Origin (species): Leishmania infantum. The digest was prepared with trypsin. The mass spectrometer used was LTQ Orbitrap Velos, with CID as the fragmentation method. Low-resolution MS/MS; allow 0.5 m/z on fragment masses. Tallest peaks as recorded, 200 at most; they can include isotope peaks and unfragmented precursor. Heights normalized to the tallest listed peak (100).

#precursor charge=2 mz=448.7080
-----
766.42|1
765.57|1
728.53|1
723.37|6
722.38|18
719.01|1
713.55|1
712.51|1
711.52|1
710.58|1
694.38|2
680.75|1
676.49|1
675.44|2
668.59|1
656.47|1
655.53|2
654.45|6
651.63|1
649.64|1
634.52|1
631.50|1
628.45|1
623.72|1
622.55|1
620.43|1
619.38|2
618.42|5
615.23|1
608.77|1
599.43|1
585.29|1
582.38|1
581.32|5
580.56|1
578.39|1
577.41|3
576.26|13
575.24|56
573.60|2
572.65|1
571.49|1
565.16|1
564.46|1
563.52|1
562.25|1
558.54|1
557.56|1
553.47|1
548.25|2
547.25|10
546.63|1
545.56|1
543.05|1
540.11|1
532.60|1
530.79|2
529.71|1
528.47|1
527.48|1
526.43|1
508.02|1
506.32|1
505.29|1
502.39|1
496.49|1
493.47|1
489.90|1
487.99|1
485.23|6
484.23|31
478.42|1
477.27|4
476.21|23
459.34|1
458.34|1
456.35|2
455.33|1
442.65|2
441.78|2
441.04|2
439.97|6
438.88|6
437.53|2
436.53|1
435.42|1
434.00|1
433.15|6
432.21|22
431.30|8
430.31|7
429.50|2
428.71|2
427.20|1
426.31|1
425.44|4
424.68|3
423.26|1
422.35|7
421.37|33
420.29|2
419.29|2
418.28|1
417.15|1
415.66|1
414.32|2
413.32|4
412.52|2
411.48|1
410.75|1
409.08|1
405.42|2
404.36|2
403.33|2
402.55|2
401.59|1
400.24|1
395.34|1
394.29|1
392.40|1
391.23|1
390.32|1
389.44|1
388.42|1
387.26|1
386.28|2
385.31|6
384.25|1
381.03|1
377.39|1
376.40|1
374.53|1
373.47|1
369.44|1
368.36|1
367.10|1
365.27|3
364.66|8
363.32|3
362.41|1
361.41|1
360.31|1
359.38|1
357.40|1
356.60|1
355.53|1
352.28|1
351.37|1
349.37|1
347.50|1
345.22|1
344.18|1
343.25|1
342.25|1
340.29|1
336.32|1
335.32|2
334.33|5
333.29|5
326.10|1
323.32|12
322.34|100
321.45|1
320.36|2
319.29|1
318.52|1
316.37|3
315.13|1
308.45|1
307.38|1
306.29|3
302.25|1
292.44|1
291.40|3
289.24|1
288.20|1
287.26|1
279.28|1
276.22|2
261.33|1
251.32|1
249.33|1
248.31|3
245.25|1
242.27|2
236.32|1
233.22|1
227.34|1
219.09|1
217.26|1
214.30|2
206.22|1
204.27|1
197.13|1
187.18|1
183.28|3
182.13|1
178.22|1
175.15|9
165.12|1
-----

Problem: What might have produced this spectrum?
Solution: [-17.0265]-QGFC[+57.0215]VFR
How sure: high, 95%

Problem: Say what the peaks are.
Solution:
| m/z | ion |
|---|---|
| 175.15 | y1 |
| 322.34 | y2 |
| 364.66 | y5^2+ |
| 403.33 | y3-H2O |
| 421.37 | y3 |
| 422.35 | y3 13C |
| 476.21 | b4 |
| 477.27 | b4 13C |
| 547.25 | a5 |
| 575.24 | b5 |
| 576.26 | b5 13C |
| 581.32 | y4 |
| 582.38 | y4 13C |
| 722.38 | b6 |
| 723.37 | b6 13C |

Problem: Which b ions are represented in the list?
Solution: b4, b5 and b6.

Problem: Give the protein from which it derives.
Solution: Ribosomal protein L15 (LINF_300042300, A4I656), residues 57 to 63; it is shared, with other genes numbering 1.